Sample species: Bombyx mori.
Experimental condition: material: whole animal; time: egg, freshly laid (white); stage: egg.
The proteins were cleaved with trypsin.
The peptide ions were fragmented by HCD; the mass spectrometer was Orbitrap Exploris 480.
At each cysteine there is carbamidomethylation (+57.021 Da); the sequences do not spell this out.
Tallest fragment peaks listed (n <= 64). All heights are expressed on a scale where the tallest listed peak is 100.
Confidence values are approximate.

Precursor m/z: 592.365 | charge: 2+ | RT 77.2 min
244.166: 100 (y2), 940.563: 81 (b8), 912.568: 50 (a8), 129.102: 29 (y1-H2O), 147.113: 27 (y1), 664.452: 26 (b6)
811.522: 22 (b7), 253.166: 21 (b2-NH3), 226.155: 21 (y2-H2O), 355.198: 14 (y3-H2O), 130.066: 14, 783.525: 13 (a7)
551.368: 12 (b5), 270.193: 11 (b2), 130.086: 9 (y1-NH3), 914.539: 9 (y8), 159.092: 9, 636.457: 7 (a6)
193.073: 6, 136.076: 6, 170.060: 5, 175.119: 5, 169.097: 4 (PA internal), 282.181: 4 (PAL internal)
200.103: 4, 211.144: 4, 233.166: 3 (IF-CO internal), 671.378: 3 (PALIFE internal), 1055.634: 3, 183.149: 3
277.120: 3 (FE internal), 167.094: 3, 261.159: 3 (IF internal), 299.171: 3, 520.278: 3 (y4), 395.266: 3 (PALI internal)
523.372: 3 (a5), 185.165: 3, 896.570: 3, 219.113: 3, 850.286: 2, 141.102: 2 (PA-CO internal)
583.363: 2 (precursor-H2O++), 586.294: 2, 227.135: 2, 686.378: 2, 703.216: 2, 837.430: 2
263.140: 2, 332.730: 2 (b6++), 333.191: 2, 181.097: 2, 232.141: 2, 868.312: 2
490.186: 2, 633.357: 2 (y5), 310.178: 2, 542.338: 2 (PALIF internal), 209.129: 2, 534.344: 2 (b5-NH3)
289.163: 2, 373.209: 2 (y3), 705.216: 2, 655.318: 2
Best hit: LRPALIFEPK
Confidence: 99%
Molecular formula: C57H94N14O13 | Calculated monoisotopic mass: 1182.7125 Da | Share of listed intensity explained: 82% | Cleavages seen: 6 of 9 | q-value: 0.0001 | Precursor neutral mass: 1182.715 Da